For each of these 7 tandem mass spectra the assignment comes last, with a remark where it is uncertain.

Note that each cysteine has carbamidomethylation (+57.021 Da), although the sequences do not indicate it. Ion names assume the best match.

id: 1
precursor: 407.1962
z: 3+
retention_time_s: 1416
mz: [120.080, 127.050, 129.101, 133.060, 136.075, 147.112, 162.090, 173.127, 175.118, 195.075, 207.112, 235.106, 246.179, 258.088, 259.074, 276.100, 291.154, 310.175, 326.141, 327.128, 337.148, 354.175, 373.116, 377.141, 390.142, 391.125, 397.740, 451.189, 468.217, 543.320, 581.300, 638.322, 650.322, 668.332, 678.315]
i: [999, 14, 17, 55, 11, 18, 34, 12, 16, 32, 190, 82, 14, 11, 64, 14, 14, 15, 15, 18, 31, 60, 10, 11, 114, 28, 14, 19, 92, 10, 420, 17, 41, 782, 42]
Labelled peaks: none made
Suggested sequence: none found

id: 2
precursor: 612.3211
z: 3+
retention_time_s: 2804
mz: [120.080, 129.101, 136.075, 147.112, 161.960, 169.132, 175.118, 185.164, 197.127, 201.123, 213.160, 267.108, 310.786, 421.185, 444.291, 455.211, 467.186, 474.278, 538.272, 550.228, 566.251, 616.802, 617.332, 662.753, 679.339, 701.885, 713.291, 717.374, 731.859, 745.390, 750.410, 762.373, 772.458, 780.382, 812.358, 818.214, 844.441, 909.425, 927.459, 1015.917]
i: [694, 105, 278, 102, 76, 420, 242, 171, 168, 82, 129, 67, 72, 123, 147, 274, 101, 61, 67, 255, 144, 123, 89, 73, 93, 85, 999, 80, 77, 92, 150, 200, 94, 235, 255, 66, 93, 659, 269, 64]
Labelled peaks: none made
Suggested sequence: unidentified

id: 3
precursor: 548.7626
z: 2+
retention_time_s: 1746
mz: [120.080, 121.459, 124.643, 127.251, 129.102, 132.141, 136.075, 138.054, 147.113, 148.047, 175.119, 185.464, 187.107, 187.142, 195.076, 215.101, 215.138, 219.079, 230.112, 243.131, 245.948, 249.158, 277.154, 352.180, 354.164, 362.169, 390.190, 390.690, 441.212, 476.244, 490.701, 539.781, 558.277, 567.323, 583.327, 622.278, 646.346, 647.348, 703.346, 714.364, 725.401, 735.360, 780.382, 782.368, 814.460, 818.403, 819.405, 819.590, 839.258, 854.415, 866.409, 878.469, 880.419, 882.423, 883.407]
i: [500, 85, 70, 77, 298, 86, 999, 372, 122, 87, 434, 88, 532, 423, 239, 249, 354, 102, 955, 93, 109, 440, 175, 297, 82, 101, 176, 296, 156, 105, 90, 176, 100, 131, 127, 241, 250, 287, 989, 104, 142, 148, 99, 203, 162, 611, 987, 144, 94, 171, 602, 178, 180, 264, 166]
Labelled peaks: none made
Suggested sequence: unknown

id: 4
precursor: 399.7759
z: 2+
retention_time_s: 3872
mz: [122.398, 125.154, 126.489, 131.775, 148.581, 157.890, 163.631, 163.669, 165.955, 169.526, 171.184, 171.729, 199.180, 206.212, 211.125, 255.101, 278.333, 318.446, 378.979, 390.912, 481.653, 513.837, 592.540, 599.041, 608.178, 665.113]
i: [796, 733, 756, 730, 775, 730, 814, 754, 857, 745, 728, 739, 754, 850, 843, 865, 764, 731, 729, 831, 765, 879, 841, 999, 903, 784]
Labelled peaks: none made
Suggested sequence: unassigned

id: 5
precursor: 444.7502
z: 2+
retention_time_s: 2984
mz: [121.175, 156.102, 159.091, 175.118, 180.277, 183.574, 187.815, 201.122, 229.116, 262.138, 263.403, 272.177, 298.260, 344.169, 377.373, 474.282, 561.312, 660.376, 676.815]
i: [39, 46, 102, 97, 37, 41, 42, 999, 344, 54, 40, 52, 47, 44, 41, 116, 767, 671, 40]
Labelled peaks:
175.118	y1
474.282	y3
561.312	y4
660.376	y5
229.116	b2
344.169	y2-NH3
201.122	a2
159.091	imm W
Suggested sequence: DLVSLWR - 0.75

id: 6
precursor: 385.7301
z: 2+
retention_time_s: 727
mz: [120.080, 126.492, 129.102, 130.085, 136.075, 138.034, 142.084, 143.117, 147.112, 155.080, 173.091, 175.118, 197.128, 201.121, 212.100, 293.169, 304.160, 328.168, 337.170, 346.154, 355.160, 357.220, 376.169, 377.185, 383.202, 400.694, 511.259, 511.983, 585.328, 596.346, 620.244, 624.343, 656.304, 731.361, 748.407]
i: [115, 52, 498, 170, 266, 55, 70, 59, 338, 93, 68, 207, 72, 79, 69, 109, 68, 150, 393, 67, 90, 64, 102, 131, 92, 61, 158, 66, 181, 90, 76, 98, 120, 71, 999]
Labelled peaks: none made
Suggested sequence: not identified

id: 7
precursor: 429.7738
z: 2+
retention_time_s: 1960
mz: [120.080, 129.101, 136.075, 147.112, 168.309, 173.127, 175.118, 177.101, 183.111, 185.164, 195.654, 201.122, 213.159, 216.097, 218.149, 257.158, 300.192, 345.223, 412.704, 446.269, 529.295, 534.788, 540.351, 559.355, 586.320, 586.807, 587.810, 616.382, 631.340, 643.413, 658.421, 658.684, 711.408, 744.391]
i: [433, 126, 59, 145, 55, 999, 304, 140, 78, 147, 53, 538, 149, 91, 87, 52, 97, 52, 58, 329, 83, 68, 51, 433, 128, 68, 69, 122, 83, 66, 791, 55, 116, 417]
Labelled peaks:
175.118	y1
345.223	y3
446.269	y4
559.355	y5
658.421	y6
201.122	b2
300.192	b3
257.158	y2-NH3
183.111	b2-H2O
173.127	a2
185.164	int IV-CO
213.159	int IV
Suggested sequence: SIVLTAVR - 0.85

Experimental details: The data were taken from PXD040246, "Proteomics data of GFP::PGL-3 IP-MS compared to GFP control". In terms of species, the sample is from Caenorhabditis elegans. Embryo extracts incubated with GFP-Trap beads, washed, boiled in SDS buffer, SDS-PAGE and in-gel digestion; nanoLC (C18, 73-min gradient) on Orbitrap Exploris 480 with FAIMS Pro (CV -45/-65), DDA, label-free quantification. The sample: material: embryos; treatment: heat stress (26 °C); extract: GFP-Trap immunoprecipitation. Enzyme used for proteolysis: trypsin. Instrument: Orbitrap Exploris 480 (fragmentation by HCD).